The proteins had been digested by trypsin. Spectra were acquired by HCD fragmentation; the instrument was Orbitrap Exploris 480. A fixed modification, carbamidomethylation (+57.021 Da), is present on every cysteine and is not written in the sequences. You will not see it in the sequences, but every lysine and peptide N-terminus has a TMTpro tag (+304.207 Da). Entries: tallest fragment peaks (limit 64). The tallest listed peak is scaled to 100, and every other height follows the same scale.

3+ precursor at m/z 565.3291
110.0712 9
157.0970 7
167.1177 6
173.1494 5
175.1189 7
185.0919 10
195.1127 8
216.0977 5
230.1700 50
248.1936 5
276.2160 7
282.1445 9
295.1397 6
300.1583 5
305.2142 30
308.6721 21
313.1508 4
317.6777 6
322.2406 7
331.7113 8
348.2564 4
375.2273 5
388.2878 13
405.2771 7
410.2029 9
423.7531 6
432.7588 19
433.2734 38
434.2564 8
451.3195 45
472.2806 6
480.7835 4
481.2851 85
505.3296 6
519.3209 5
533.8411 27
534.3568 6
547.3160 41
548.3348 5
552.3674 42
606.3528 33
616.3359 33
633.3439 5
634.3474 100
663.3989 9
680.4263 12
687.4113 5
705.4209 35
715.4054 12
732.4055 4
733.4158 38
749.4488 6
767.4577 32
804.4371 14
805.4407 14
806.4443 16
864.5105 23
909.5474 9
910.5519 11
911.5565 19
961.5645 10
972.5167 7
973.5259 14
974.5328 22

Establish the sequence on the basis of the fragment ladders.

Converting the precursor at m/z 565.3291 (3+) to neutral mass gives 1692.965 Da.

y ladder from the C-terminus, baseline water + proton = 19.018:
y1 451.3195: +432.3017 = K(+304.21)
y2 552.3674: +101.0479 = T
y3 680.4263: +128.0589 = Q
y4 767.4577: +87.0314 = S
y5 864.5105: +97.0528 = P
y6 961.5645: +97.0540 = P
From the last y ion to the intact peptide (MH+): 732.41 = an unassigned stretch

Here is the b series, read from the N-terminus and starting from a proton (1.007):
b1 433.2734: +432.2661 = Q with the terminal +304.21
b2 547.3160: +114.0426 = N
b3 634.3474: +87.0314 = S
b4 733.4158: +99.0684 = V

Record: peptide QNSVPPSQTK, matched; mass 1692.966 Da, calculated.

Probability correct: 0.99
Ion assignments: 451.3195 y1, 552.3674 y2, 680.4263 y3, 767.4577 y4, 864.5105 y5, 432.7588 y5^2+, 961.5645 y6, 481.2851 y6^2+, 433.2734 b1, 547.3160 b2, 634.3474 b3, 733.4158 b4, 534.3568 y2-H2O, 663.3989 y3-NH3, 331.7113 y3-H2O^2+, 749.4488 y4-H2O, 375.2273 y4-H2O^2+, 423.7531 y5-H2O^2+, 472.2806 y6-H2O^2+, 616.3359 b3-H2O, 715.4054 b4-H2O, 405.2771 a1, 519.3209 a2, 606.3528 a3, 705.4209 a4, 157.0970 internal-PS-CO, 167.1177 internal-PP-CO, 185.0919 internal-PS, 195.1127 internal-PP, 216.0977 internal-SQ, 282.1445 internal-PPS, 295.1397 internal-PSQ-H2O, 313.1508 internal-PSQ, 410.2029 internal-PPSQ, 305.2142 tag ion